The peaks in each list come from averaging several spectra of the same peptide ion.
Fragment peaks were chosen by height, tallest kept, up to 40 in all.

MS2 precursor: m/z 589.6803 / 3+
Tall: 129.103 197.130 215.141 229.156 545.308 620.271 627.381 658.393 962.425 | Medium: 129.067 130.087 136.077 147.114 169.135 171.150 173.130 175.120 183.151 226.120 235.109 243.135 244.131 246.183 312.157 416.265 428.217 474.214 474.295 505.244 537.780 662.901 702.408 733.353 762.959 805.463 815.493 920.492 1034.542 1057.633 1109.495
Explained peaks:
147.11 y1+
246.18 y2+
474.30 y4+
702.41 y6+
815.49 y7+
1057.63 y9+
627.38 y11++
662.90 y12++
762.96 y14++
243.14 b2+
129.10 y1-H2O+
130.09 y1-NH3+
229.16 y2-NH3+
312.16 b3-H2O+
215.14 a2+
Ranking:
1. EISLAPVNKLIDDIVK: 99%
Modifications: none | Chemical formula: C80H139N19O25 | Bonds covered: 9 of 15 | Protein's organism: Escherichia coli

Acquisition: Species: Escherichia coli. Fragment ions were generated by HCD.